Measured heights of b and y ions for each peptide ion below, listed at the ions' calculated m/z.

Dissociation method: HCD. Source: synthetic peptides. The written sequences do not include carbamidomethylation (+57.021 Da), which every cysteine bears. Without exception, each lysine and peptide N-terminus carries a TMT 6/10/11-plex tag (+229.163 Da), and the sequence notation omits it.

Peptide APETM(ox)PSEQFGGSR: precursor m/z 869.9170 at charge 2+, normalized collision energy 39
175.119 : 0.13 = y1 / 262.151 : 0.02 = y2 / 301.207 : 1.00 = b1 / 319.172 : 0.04 = y3 / 376.194 : 0.08 = y4 / 398.260 : 0.06 = b2 / 523.262 : 0.06 = y5 / 527.303 : 0.16 = b3
628.350 : 0.17 = b4 / 651.321 : 0.17 = y6 / 775.386 : 0.06 = b5 / 780.363 : 0.05 = y7 / 867.396 : 0.03 = y8 / 964.448 : 0.30 = y9

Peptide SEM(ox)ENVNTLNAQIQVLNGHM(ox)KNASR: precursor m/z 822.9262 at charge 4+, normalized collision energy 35
175.119 : 0.29 = y1 / 317.202 : 0.05 = b1 / 333.188 : 0.10 = y3 / 446.245 : 0.19 = b2 / 447.231 : 0.10 = y4 / 573.306 : 0.14 = y8²⁺ / 593.280 : 0.33 = b3 / 630.327 : 0.24 = y9²⁺
686.870 : 0.33 = y10²⁺ / 722.323 : 0.43 = b4 / 736.404 : 0.29 = y11²⁺ / 800.433 : 0.62 = y12²⁺ / 818.446 : 0.10 = y20³⁺ / 836.366 : 1.00 = b5 / 856.975 : 0.52 = y13²⁺ / 921.004 : 0.24 = y14²⁺
935.434 : 0.95 = b6 / 951.524 : 0.10 = y6 / 956.523 : 0.38 = y15²⁺ / 1013.544 : 0.62 = y16²⁺ / 1049.477 : 0.33 = b7 / 1070.086 : 0.14 = y17²⁺ / 1088.583 : 0.14 = y7 / 1120.610 : 0.14 = y18²⁺
1145.605 : 0.24 = y8 / 1150.525 : 0.24 = b8 / 1177.632 : 0.10 = y19²⁺ / 1259.648 : 0.10 = y9 / 1263.609 : 0.14 = b9 / 1372.732 : 0.10 = y10

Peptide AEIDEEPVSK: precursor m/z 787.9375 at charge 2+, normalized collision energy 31
301.207 : 0.51 = b1 / 376.276 : 0.19 = y1 / 430.250 : 0.39 = b2 / 463.308 : 0.30 = y2 / 543.334 : 0.21 = b3 / 658.361 : 0.75 = b4 / 659.429 : 0.95 = y4 / 916.446 : 1.00 = b6
917.514 : 0.70 = y6 / 1013.499 : 0.15 = b7 / 1032.541 : 0.38 = y7 / 1112.567 : 0.21 = b8 / 1145.625 : 0.35 = y8 / 1199.599 : 0.12 = b9 / 1274.668 : 0.23 = y9

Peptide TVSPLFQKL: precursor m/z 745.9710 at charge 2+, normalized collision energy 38
331.218 : 1.00 = b1 / 430.286 : 0.74 = b2 / 487.815 : 0.04 = y6²⁺ / 489.360 : 0.36 = y2 / 517.318 : 0.84 = b3 / 531.331 : 0.01 = y7²⁺ / 614.371 : 0.03 = b4 / 617.418 : 0.32 = y3
680.424 : 0.26 = b8²⁺ / 727.455 : 0.29 = b5 / 764.487 : 0.35 = y4 / 874.524 : 0.18 = b6 / 877.571 : 0.06 = y5 / 974.624 : 0.57 = y6 / 1002.582 : 0.13 = b7 / 1061.656 : 0.33 = y7
1160.724 : 0.15 = y8

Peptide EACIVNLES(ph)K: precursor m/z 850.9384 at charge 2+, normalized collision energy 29
359.213 : 0.78 = b1 / 376.276 : 1.00 = y1 / 430.250 : 0.46 = b2 / 543.274 : 0.13 = y2 / 590.281 : 0.74 = b3 / 703.365 : 0.81 = b4 / 899.444 : 0.09 = y5 / 916.476 : 0.47 = b6
998.512 : 0.08 = y6 / 1029.560 : 0.37 = b7 / 1158.603 : 0.28 = b8

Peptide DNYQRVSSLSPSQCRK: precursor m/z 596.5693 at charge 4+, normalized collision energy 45
266.692 : 0.06 = y2²⁺ / 335.522 : 0.03 = y6³⁺ / 345.197 : 0.74 = b1 / 346.707 : 0.08 = y3²⁺ / 376.276 : 0.91 = y1 / 402.227 : 0.06 = y8³⁺ / 410.737 : 0.06 = y4²⁺ / 453.735 : 0.39 = b5²⁺
459.240 : 1.00 = b2 / 460.249 : 0.16 = y10³⁺ / 502.779 : 0.42 = y6²⁺ / 546.295 : 0.38 = y7²⁺ / 546.785 : 0.32 = b7²⁺ / 587.991 : 0.05 = y13³⁺ / 590.301 : 0.54 = b8²⁺ / 602.837 : 0.18 = y8²⁺
622.303 : 0.60 = b3 / 642.346 : 0.03 = y14³⁺ / 646.353 : 0.32 = y9²⁺ / 646.843 : 0.47 = b9²⁺ / 680.360 : 0.29 = y15³⁺ / 689.869 : 0.56 = y10²⁺ / 690.359 : 0.91 = b10²⁺ / 738.886 : 0.04 = b11²⁺
739.403 : 0.30 = y11²⁺ / 750.362 : 0.34 = b4 / 782.402 : 0.09 = b12²⁺ / 846.431 : 0.08 = b13²⁺ / 907.498 : 0.04 = y5 / 926.446 : 0.06 = b14²⁺ / 1004.551 : 0.15 = y6 / 1005.531 : 0.08 = b6
1091.583 : 0.07 = y7 / 1092.564 : 0.04 = b7 / 1179.596 : 0.04 = b8 / 1378.731 : 0.03 = y10